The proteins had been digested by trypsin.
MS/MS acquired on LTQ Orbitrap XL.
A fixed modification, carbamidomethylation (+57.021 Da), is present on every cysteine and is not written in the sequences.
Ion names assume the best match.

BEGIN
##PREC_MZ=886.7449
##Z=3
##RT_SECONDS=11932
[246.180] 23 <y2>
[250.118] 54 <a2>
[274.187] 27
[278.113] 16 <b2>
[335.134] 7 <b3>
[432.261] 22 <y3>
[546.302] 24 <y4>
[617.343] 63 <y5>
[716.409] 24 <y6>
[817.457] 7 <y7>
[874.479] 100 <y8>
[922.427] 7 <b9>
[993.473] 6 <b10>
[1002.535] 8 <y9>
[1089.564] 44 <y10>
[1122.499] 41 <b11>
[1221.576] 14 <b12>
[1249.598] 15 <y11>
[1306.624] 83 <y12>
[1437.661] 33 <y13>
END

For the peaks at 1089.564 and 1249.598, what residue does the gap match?
Gap: 160.034 | Match: cysteine (C) with carbamidomethylation | Residue mass: 160.031

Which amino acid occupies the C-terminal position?
Lysine (K)

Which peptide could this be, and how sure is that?
NYGATQSTVAEVMGCSQGTVANWVK [high, 99%]

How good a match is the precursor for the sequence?
Against the calculated m/z of 886.7477, the error is -3.2 ppm.

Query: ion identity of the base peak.
m/z 874.479 is due to y8, that is, the last 8 residues (GTVANWVK), charge 1+.

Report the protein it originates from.
Uncharacterized protein (PP_0641, Q88Q57), residues 26 to 50.